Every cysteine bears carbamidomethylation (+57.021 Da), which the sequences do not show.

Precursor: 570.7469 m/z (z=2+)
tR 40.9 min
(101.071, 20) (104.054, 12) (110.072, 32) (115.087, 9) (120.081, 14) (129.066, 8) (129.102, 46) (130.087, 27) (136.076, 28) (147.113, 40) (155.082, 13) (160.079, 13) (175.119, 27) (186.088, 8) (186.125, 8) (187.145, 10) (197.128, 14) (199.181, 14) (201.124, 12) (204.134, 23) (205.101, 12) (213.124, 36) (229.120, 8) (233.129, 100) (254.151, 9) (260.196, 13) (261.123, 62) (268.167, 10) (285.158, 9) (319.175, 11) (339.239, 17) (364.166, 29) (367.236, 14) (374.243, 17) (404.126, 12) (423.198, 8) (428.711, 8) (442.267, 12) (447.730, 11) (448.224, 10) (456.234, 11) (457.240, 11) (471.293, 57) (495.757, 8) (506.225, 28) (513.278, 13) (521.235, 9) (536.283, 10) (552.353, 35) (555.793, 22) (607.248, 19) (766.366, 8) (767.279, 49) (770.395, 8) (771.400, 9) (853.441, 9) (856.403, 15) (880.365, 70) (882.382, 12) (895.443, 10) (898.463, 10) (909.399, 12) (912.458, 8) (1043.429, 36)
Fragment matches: y1 +K at 147.113, y2 +G at 204.134, y3 +C at 364.166, y5 +NE at 607.248, y6 +C at 767.279, y7 +I at 880.365, y8 +Y at 1043.429, b2 +PY at 261.123, y1-H2O at 129.102, y1-NH3 at 130.087, y2-H2O at 186.125, a2 at 233.129, internal CNE at 404.126, immonium Y at 136.076
Matches:
  PYICNECGK: 95%
Theoretical neutral mass: 1139.4740 Da
Error: +4.6 ppm
Intensity explained: 43%
Bonds covered: 7 of 8
Neutral mass: 1139.479 Da

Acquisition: The analysed material came from Homo sapiens. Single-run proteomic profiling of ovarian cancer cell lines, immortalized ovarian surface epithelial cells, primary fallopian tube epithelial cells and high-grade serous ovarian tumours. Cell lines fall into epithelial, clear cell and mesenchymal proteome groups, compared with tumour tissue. Sample details: material: cell line; strain: OVISE. Digestion protease: trypsin. Peptide fragmentation: HCD.